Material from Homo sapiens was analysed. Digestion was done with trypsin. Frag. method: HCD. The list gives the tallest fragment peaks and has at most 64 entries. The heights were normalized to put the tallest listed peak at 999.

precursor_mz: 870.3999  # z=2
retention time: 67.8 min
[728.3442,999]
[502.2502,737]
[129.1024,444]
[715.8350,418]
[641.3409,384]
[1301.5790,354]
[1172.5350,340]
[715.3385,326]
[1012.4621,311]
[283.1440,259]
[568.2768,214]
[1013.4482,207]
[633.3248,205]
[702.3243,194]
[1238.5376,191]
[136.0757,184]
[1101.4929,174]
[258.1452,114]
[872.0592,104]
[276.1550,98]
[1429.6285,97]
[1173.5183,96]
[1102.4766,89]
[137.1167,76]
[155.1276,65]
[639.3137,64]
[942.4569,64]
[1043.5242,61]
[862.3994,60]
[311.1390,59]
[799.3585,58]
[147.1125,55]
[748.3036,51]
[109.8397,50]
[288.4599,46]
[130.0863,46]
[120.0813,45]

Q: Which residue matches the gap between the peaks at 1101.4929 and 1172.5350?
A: Difference 71.0421, in line with alanine (A) (residue mass 71.0371).

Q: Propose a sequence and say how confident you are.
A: YFKEAC(cam)NVPEPEEK
Assignment confidence: almost certain, 99%

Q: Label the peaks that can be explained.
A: y6 at 728.3442; y4 at 502.2502; y1-H2O at 129.1024; y12^2+ isotope at 715.8350; y11 at 1301.5790; y10 at 1172.5350; y12^2+ at 715.3385; b8 at 1012.4621; a2 at 283.1440; b4 at 568.2768; b10 at 1238.5376; imm(Y) at 136.0757; y9 at 1101.4929; y2-H2O at 258.1452; y2 at 276.1550; b5 at 639.3137; b2 at 311.1390; b6 at 799.3585; y1 at 147.1125; y1-NH3 at 130.0863; imm(F) at 120.0813